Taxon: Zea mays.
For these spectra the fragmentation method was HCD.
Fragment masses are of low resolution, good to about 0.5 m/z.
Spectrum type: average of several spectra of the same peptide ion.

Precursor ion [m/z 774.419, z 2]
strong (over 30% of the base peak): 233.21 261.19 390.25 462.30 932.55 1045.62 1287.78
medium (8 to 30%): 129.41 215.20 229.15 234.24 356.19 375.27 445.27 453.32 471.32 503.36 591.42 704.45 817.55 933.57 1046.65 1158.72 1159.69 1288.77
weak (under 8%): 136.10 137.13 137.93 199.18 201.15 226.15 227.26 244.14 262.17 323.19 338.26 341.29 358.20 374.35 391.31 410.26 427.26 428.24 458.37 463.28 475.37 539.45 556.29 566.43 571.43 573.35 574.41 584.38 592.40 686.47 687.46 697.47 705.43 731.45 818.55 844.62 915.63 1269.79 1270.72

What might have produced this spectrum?
FIELLDLLESNNK (firm, 99%)

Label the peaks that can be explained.
a2	233.21
y2 or b2	261.19
y8	932.55
b3	390.25
y9	1045.62
y4	462.30
y11	1287.78
y5	591.42
y6	704.45
y7	817.55
y10	1158.72
b4	503.36
y9 iso1	1046.65
y8 iso1	933.57
y3	375.27
y11 iso1	1288.77
y10 iso1	1159.69
y4-NH3	445.27
y5-H2O	573.35
b6	731.45
y4 iso1	463.28
y6 iso1	705.43
y5 iso1	592.40
a4	475.37
y7 iso1	818.55
b3 iso1	391.31
y3-NH3	358.20
y6-NH3	687.46
y6-H2O	686.47
b7	844.62

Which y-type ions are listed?
y3, y4, y5, y6, y7, y8, y9, y10 and y11.